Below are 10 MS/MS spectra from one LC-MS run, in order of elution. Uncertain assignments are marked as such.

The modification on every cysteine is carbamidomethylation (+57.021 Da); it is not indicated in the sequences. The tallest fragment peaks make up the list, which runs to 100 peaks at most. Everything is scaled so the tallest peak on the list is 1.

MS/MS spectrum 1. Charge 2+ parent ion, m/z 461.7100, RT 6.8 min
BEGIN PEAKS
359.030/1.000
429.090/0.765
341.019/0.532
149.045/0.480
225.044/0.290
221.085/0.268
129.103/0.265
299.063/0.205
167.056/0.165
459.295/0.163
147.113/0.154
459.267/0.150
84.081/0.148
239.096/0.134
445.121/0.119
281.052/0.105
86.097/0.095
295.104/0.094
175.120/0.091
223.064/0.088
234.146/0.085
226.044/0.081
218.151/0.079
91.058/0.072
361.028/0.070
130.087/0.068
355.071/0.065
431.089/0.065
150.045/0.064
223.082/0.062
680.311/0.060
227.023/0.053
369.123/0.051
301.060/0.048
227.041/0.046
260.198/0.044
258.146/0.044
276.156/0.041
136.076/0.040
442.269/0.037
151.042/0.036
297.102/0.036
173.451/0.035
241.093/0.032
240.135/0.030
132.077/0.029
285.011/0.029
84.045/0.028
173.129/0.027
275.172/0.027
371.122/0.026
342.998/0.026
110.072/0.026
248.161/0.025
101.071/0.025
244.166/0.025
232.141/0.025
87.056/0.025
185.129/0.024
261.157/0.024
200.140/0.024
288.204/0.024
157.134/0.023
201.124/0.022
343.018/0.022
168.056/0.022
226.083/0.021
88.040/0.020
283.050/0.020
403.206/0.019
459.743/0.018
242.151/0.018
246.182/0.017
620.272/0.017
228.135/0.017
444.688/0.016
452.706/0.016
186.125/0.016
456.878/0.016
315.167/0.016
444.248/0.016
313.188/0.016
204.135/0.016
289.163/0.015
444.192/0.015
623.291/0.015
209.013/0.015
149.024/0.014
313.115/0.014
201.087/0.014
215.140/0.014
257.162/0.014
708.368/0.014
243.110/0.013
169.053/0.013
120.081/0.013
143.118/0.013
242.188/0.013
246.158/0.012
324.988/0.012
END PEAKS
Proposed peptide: NQGGYNNR
Reliability: toss-up, 40%
Close rivals: n/a
Labelled peaks: 175.12 is y1; 680.31 is y6; 136.08 is immonium Y; 84.05 is immonium Q-NH3; 101.07 is immonium Q; 87.06 is a1; 226.08 is b2-NH3; 403.21 is y3; 452.71 is precursor-H2O++; 289.16 is y2; 623.29 is y5; 243.11 is b2

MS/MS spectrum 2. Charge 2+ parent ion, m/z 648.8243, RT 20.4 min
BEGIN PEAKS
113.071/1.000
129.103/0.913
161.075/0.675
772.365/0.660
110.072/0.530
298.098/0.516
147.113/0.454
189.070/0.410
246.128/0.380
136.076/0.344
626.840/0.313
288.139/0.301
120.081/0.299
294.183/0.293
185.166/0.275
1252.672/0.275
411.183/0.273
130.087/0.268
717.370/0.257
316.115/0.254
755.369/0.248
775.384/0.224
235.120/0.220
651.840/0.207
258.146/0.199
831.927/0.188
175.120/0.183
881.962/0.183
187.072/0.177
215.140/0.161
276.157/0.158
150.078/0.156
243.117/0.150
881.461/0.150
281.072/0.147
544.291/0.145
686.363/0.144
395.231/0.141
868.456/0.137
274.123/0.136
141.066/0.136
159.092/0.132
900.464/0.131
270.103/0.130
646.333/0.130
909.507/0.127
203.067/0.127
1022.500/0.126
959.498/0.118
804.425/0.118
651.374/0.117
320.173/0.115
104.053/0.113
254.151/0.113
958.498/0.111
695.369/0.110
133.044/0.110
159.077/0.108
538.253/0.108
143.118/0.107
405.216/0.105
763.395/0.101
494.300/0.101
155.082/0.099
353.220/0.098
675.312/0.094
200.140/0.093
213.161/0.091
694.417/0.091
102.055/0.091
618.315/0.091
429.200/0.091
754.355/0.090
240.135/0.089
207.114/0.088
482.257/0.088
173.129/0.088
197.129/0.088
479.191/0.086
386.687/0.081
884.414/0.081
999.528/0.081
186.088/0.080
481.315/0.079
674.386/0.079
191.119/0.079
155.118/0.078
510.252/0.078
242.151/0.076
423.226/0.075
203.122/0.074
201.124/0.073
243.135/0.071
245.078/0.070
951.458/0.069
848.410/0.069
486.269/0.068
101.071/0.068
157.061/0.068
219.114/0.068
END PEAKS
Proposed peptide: ADEILHNIDEK
Reliability: very likely, 90%
Close rivals: n/a
Modifications: none
Monoisotopic mass: 1295.6357 Da
Precursor error: -1.3 ppm
Labelled peaks: 129.10 is y1-H2O; 110.07 is immonium H; 147.11 is y1; 130.09 is y1-NH3; 316.12 is b3; 755.37 is y6; 775.38 is b7-H2O; 258.15 is y2-H2O; 187.07 is b2; 276.16 is y2; 868.46 is y7; 159.08 is a2; 102.06 is immonium E; 618.32 is y5; 429.20 is b4

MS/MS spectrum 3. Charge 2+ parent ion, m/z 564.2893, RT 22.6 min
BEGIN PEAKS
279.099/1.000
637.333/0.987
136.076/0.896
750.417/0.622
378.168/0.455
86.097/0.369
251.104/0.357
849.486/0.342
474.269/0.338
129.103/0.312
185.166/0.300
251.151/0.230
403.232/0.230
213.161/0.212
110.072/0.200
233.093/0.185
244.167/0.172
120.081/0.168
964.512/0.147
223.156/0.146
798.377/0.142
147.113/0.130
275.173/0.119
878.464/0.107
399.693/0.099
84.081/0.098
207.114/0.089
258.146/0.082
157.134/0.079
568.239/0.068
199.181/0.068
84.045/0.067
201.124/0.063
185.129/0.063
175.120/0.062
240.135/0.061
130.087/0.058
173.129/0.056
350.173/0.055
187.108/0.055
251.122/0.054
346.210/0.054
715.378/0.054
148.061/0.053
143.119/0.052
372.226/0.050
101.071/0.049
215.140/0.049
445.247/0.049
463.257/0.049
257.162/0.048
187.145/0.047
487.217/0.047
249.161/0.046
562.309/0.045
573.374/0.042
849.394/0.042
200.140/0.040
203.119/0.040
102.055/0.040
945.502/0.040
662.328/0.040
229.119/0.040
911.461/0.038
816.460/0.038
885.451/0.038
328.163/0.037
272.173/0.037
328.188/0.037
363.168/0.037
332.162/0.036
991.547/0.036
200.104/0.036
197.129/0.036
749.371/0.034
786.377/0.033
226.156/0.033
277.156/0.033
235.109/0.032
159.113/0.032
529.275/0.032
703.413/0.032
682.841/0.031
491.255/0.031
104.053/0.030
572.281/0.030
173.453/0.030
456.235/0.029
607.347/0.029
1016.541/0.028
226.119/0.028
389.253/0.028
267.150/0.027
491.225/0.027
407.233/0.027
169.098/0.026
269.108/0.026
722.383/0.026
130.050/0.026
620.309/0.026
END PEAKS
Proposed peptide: YDVIYAGAQK
Reliability: near certain, 99%
Close rivals: n/a
Modifications: none
Monoisotopic mass: 1126.5659 Da
Precursor error: -1.6 ppm
Labelled peaks: 279.10 is b2; 637.33 is y6; 136.08 is immonium Y; 750.42 is y7; 378.17 is b3; 86.10 is immonium L/I; 251.10 is a2; 849.49 is y8; 474.27 is y5; 129.10 is y1-H2O; 185.17 is internal-VI-CO; 403.23 is y4; 213.16 is internal-VI; 964.51 is y9; 147.11 is y1; 275.17 is y2; 84.08 is immonium K-NH3; 207.11 is internal-YA-CO; 258.15 is y2-NH3; 84.05 is immonium Q-NH3; 130.09 is y1-NH3; 350.17 is a3; 346.21 is y3; 101.07 is immonium Q; 463.26 is a4; 257.16 is y2-H2O; 249.16 is internal-IY-CO; 328.16 is internal-AGAQ; 328.19 is internal-DVI; 363.17 is internal-YAGA; 200.10 is internal-AQ; 277.16 is internal-IY; 235.11 is internal-YA; 491.26 is b4; 620.31 is y6-NH3

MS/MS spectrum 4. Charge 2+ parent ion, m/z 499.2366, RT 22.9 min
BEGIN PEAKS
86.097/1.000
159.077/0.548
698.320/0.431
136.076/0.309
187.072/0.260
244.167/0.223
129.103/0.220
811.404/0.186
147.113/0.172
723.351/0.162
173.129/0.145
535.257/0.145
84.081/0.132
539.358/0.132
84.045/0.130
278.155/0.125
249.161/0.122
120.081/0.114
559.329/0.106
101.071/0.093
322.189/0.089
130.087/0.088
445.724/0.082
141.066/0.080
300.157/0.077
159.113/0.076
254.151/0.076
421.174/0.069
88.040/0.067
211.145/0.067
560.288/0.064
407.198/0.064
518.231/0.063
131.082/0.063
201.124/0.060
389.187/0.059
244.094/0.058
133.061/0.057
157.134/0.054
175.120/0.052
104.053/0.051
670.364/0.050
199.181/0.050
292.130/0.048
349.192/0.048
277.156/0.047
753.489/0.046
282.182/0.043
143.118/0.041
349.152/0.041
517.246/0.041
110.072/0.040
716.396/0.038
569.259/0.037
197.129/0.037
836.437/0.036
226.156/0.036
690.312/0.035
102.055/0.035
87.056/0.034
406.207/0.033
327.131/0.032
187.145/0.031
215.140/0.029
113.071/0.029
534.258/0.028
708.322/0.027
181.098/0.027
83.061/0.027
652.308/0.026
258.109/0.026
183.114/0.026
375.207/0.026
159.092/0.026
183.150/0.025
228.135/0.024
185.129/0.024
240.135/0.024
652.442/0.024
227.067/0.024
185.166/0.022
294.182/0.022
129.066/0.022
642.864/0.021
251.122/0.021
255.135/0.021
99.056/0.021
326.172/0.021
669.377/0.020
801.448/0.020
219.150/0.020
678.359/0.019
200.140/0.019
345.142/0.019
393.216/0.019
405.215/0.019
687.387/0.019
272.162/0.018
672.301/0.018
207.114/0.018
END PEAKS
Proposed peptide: DALYQEMK
Reliability: very likely, 95%
Close rivals: n/a
Modifications: none
Monoisotopic mass: 996.4586 Da
Precursor error: +0.0 ppm
Labelled peaks: 86.10 is immonium L/I; 159.08 is a2; 698.32 is y5; 136.08 is immonium Y; 187.07 is b2; 129.10 is y1-H2O; 811.40 is y6; 147.11 is y1; 535.26 is y4; 84.08 is immonium K-NH3; 84.05 is immonium E-H2O; 278.16 is y2; 249.16 is internal-LY-CO; 101.07 is immonium Q; 130.09 is y1-NH3; 300.16 is b3; 421.17 is internal-YQE; 88.04 is a1; 407.20 is y3; 518.23 is y4-NH3; 389.19 is y3-H2O; 157.13 is internal-AL-CO; 104.05 is immonium M; 292.13 is internal-YQ; 277.16 is internal-LY; 517.25 is y4-H2O; 102.06 is immonium E; 406.21 is y6++; 534.26 is internal-LYQE; 258.11 is internal-QE; 185.13 is internal-AL; 405.22 is internal-LYQ; 272.16 is a3
Another precursor seems to contribute: EKAYDTVQPIAMK, 3+, precursor 498.59. Ions: 349.19 is y3; 559.33 is y5; 687.39 is y6; 708.32 is b6

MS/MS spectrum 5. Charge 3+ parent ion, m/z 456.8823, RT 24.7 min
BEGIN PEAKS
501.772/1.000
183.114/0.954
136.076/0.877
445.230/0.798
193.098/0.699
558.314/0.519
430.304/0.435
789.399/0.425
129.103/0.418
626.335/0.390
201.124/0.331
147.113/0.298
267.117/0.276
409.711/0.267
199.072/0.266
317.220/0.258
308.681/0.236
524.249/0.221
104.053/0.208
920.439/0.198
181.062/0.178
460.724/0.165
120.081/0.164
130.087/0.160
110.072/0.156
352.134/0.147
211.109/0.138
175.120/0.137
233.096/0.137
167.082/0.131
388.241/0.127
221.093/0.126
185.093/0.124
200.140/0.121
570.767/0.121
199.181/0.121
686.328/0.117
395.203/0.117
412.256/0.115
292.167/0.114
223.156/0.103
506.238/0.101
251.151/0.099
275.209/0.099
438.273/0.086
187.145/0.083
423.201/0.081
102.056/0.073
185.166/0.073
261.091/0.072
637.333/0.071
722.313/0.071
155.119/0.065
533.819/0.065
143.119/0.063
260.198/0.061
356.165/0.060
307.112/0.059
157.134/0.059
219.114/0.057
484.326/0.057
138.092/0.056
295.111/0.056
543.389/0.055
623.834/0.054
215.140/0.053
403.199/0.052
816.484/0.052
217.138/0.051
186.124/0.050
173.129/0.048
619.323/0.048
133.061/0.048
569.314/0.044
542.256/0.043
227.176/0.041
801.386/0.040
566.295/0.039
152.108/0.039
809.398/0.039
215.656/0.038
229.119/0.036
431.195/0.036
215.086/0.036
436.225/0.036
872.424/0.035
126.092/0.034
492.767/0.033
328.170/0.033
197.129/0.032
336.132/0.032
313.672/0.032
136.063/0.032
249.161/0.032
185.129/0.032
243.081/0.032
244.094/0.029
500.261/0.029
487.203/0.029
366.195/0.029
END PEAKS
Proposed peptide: EVGYMYGMYKK
Reliability: near certain, 99%
Close rivals: n/a
Modifications: none
Monoisotopic mass: 1367.6254 Da
Precursor error: -0.2 ppm
Labelled peaks: 136.08 is immonium Y; 789.40 is y6; 129.10 is y1-H2O; 626.34 is y5; 201.12 is a2; 147.11 is y1; 104.05 is immonium M; 920.44 is y7; 460.72 is y7++; 130.09 is y1-NH3; 352.13 is internal-GYM; 211.11 is b2-H2O; 570.77 is y9++; 395.20 is y6++; 275.21 is y2; 438.27 is y3; 102.06 is a1; 569.31 is y4; 542.26 is y8++; 229.12 is b2; 431.20 is b4-H2O; 313.67 is y5++

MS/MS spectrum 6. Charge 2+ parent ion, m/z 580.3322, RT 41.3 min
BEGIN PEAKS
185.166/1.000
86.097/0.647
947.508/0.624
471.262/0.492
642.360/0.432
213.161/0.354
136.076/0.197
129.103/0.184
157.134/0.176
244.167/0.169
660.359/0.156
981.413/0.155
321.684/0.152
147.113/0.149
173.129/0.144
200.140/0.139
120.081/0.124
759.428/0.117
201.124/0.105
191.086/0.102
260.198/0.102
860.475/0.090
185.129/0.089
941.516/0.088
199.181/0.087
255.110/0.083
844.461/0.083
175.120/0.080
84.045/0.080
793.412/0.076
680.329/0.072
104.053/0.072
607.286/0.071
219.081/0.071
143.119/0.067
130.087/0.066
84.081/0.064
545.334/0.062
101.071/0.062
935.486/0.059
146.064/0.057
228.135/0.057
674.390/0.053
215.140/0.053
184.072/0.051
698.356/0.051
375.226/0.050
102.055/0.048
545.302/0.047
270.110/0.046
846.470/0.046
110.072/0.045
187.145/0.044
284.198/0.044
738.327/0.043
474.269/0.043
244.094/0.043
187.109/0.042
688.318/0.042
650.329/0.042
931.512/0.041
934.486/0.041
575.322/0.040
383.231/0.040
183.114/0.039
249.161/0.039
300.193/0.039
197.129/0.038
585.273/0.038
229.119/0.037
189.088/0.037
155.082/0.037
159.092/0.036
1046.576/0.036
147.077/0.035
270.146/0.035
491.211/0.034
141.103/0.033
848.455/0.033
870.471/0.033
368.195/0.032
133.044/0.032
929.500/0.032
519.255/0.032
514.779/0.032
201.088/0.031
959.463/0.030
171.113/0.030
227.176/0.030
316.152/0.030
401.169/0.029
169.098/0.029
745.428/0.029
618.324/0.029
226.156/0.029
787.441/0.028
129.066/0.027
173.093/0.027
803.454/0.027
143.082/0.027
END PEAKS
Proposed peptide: IVTSAEDIALK
Reliability: very likely, 85%
Close rivals: n/a
Modifications: none
Monoisotopic mass: 1158.6496 Da
Precursor error: +0.2 ppm
Labelled peaks: 185.17 is a2; 86.10 is immonium L/I; 947.51 is y9; 213.16 is b2; 129.10 is y1-H2O; 147.11 is y1; 759.43 is y7; 260.20 is y2; 84.05 is immonium E-H2O; 130.09 is y1-NH3; 84.08 is immonium K-NH3; 102.06 is immonium E; 383.23 is b4-H2O; 1046.58 is y10; 929.50 is y9-H2O

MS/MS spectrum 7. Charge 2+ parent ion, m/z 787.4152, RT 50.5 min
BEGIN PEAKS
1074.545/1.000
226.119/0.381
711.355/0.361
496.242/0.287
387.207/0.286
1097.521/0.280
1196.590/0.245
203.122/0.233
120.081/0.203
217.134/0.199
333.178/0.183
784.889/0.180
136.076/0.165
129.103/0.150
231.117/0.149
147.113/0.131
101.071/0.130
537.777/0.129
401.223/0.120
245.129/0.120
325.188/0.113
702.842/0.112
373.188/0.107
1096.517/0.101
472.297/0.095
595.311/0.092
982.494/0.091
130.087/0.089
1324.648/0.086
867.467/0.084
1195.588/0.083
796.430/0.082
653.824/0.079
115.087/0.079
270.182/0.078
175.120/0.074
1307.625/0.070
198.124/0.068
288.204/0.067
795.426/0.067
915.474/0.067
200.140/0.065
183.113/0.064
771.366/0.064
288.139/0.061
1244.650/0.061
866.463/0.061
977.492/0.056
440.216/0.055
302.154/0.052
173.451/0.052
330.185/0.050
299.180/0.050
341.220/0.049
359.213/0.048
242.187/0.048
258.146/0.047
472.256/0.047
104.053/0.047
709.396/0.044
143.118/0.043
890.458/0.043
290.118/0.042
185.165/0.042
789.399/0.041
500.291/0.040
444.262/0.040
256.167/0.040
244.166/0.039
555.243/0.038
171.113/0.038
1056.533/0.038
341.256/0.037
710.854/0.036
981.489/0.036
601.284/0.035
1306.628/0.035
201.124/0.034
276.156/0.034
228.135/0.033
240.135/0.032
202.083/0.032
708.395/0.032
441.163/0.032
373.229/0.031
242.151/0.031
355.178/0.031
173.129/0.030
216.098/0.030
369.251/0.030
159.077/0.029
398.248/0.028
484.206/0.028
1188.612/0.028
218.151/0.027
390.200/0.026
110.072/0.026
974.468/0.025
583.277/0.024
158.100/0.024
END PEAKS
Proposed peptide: MVVGIPSGSTEVEIR
Reliability: very likely, 95%
Close rivals: n/a
Modifications: none
Monoisotopic mass: 1572.8181 Da
Precursor error: -1.5 ppm
Labelled peaks: 1074.55 is y10; 387.21 is b4; 203.12 is a2; 231.12 is b2; 537.78 is y10++; 472.30 is a5; 270.18 is internal-VGI; 175.12 is y1; 288.20 is y2; 1244.65 is y12; 977.49 is y9; 330.19 is b3; 359.21 is a4; 104.05 is immonium M; 890.46 is y8; 500.29 is b5; 256.17 is internal-VVG; 1056.53 is y10-H2O; 369.25 is internal-VVGI

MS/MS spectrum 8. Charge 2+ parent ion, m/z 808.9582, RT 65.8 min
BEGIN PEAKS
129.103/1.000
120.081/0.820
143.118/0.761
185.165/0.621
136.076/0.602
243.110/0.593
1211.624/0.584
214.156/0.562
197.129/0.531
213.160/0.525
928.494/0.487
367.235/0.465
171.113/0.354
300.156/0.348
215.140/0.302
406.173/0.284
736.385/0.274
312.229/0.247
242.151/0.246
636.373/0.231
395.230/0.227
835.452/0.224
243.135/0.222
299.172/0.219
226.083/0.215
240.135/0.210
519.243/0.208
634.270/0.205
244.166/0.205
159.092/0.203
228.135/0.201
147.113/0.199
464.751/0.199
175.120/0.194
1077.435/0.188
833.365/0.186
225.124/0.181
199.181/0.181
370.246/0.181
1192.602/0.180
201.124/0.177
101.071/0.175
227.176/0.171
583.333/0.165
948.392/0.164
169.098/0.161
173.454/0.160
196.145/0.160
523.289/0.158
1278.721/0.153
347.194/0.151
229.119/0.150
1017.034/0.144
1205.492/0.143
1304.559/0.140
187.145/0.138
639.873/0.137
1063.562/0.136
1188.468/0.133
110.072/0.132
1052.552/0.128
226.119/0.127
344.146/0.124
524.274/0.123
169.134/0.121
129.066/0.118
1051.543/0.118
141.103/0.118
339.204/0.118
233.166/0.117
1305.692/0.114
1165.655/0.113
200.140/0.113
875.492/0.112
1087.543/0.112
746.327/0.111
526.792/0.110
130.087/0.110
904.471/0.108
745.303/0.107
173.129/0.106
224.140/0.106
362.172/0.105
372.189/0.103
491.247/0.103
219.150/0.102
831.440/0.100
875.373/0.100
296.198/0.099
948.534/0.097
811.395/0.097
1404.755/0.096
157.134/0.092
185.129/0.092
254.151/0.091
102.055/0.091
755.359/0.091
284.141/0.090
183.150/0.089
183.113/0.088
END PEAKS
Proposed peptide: IVVIEDLVSTGGSSLK
Reliability: very likely, 90%
Close rivals: n/a
Modifications: none
Monoisotopic mass: 1615.9033 Da
Precursor error: -0.9 ppm
Labelled peaks: 129.10 is y1-H2O; 185.17 is a2; 213.16 is b2; 736.39 is y8; 312.23 is b3; 835.45 is y9; 147.11 is y1; 1192.60 is y12; 1063.56 is y11; 1305.69 is y13; 1165.66 is b12-H2O; 130.09 is y1-NH3; 948.53 is y10; 1404.76 is y14; 102.06 is immonium E

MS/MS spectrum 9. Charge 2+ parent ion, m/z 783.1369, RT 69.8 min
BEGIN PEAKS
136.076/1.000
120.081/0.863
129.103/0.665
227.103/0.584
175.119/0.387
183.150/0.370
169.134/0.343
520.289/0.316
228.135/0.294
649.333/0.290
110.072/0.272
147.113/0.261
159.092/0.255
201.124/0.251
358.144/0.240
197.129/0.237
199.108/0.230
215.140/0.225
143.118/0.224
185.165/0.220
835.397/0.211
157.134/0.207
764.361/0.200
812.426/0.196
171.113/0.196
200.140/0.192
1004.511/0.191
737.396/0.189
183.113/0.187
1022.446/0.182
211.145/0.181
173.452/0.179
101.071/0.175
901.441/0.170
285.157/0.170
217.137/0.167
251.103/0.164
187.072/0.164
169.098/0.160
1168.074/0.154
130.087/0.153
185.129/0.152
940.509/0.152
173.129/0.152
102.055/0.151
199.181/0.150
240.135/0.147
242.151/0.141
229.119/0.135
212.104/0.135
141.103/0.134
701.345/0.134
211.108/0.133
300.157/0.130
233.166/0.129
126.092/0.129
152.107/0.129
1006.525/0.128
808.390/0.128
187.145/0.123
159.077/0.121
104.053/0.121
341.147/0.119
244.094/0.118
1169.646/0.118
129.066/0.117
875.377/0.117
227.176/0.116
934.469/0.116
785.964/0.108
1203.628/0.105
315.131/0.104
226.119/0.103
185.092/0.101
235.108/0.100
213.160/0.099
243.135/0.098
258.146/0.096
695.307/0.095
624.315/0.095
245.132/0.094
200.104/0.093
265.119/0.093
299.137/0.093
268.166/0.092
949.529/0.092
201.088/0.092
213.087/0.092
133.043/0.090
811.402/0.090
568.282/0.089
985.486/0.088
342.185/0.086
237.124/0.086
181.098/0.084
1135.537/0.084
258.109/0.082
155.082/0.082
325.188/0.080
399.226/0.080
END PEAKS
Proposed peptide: no confident match

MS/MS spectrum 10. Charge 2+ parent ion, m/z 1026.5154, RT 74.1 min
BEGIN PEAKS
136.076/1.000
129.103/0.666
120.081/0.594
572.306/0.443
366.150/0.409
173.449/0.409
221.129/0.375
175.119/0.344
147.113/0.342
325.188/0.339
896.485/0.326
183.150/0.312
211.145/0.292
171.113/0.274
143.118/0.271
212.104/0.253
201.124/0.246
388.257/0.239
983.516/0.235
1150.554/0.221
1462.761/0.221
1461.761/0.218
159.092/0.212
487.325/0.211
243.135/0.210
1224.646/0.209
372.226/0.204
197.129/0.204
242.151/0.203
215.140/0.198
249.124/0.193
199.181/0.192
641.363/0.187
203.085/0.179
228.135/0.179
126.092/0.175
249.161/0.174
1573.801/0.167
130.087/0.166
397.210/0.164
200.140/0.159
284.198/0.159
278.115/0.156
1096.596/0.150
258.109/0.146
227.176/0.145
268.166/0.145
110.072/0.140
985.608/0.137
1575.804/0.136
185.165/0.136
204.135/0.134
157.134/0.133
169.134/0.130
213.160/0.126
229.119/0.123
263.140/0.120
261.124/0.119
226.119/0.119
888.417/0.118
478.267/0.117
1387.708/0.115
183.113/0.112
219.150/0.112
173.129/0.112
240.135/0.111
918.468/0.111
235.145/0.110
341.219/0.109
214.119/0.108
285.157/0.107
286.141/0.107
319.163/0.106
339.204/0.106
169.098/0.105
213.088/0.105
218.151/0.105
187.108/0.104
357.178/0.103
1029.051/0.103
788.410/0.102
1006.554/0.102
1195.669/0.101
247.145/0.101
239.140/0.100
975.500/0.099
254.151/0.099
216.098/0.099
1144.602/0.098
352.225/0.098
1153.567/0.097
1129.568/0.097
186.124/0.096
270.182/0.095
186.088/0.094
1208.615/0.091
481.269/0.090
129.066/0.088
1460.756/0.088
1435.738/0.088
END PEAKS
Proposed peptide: MAYIGDGNNMANSLIVGALK
Reliability: very likely, 85%
Close rivals: n/a
Modifications: none
Monoisotopic mass: 2051.0180 Da
Precursor error: -0.8 ppm
Labelled peaks: 136.08 is immonium Y; 129.10 is y1-H2O; 366.15 is b3; 147.11 is y1; 388.26 is y4; 487.33 is y5; 203.09 is b2; 1573.80 is y16; 130.09 is y1-NH3; 985.61 is y10

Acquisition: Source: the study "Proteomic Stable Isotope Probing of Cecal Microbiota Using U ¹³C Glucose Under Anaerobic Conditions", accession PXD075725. Recorded for this sample: organism: mouse cecal microbiota; treatment: 100% U-13C glucose labelling; medium: deoxygenated M9 medium with 0.3 g/L sodium thioglycolate; setting: anaerobic incubation. enzyme=trypsin. Fragment spectra were generated by HCD and measured on Orbitrap Fusion Lumos.